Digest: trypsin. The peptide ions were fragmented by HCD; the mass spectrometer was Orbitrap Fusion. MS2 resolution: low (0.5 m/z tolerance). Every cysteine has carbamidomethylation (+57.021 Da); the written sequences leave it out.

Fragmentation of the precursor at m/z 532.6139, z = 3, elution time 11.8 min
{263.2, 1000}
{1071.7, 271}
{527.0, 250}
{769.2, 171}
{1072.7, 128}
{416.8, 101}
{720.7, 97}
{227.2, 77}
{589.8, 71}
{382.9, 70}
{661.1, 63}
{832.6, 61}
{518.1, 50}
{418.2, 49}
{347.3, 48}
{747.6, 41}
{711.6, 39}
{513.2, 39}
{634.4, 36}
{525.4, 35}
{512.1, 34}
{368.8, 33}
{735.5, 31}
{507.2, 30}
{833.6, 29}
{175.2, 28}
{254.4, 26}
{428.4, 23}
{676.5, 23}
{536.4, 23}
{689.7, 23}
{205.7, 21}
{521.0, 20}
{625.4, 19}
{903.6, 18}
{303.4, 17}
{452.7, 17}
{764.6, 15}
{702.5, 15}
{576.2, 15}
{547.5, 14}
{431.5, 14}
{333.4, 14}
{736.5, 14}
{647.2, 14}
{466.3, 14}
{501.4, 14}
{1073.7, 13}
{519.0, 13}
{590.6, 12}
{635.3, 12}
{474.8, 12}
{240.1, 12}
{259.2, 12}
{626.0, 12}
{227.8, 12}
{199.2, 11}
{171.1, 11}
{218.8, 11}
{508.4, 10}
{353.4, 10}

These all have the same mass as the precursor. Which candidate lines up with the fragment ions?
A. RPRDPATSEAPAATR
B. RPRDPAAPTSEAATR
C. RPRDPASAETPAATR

B = RPRDPAAPTSEAATR.

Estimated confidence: 99%
Fragment ions: 175.2 -> y1, 205.7 -> b3^2, 254.4 -> b2, 263.2 -> b4^2, 347.3 -> y3, 382.9 -> b7^2, 416.8 -> y8^2, 418.2 -> y4, 527.0 -> precursor-H2O^3, 536.4 -> y11^2, 589.8 -> b11^2, 634.4 -> y6, 635.3 -> y6 M+1, 661.1 -> b13^2, 676.5 -> b6-NH3, 720.7 -> y14^2, 735.5 -> y7, 736.5 -> y7 M+1, 832.6 -> y8, 833.6 -> y8 M+1, 903.6 -> y9, 1071.7 -> y11, 1072.7 -> y11 M+1